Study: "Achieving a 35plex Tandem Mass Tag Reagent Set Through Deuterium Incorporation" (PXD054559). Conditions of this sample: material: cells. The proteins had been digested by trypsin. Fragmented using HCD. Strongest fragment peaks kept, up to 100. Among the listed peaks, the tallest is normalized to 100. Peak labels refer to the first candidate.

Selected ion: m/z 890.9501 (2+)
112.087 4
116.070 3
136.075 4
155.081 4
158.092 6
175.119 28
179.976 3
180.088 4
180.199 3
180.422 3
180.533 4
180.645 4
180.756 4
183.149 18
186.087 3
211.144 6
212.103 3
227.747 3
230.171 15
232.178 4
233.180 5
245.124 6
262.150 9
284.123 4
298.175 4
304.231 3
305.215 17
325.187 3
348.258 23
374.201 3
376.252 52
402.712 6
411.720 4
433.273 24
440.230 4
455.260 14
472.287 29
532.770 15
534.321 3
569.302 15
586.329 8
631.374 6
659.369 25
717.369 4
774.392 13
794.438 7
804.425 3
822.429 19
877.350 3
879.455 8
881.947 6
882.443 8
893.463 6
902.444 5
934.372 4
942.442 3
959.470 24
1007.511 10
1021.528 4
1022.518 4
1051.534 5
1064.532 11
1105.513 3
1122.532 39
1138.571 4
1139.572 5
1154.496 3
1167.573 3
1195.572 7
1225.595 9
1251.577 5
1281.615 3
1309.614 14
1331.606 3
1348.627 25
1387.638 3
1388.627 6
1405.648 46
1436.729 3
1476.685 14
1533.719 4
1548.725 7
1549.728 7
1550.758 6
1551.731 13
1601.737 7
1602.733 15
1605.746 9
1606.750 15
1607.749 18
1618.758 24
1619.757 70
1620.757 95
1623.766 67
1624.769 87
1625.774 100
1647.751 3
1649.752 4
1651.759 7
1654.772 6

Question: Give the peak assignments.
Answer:
| m/z | ion |
|---|---|
| 175.119 | y(1) |
| 262.150 | y(2) |
| 472.287 | y(4) |
| 586.329 | y(5) |
| 717.369 | y(6) |
| 774.392 | y(7) |
| 902.444 | y(8) |
| 959.470 | y(9) |
| 1122.532 | y(10) |
| 1251.577 | y(11) |
| 1348.627 | y(12) |
| 1405.648 | y(13) |
| 376.252 | b(1) |
| 433.273 | b(2) |
| 659.369 | b(4) |
| 822.429 | b(5) |
| 879.455 | b(6) |
| 1007.511 | b(7) |
| 1064.532 | b(8) |
| 1195.572 | b(9) |
| 1309.614 | b(10) |
| 158.092 | y(1)-NH3 |
| 245.124 | y(2)-NH3 |
| 455.260 | y(4)-NH3 |
| 569.302 | y(5)-NH3 |
| 942.442 | y(9)-NH3 |
| 1105.513 | y(10)-NH3 |
| 1331.606 | y(12)-NH3 |
| 1387.638 | y(13)-H2O |
| 1388.627 | y(13)-NH3 |
| 804.425 | b(5)-H2O |
| 348.258 | a(1) |
| 631.374 | a(4) |
| 794.438 | a(5) |
| 1167.573 | a(9) |
| 1281.615 | a(10) |
| 881.947 | prec-H2O(2+) |
| 882.443 | prec-NH3(2+) |
| 284.123 | int(GPE) |
| 298.175 | int(PIS) |
| 325.187 | int(NPI) |
| 112.087 | imm. R-NH3 |
| 136.075 | imm. Y |
| 305.215 | tag ion |

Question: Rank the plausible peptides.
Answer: (tmtpro)-AGPEYGQGMNPISR
Chance of being right: 0.99
Looks chimeric with: (tmtpro)-ASASGSGAQVGGPISSGSSASSVTVTR/3 at m/z 890.46, with b(3) 534.321, b(8) 893.463, b(9) 1021.528, y(11) 1051.534, y(12) 1138.571, y(13) 1225.595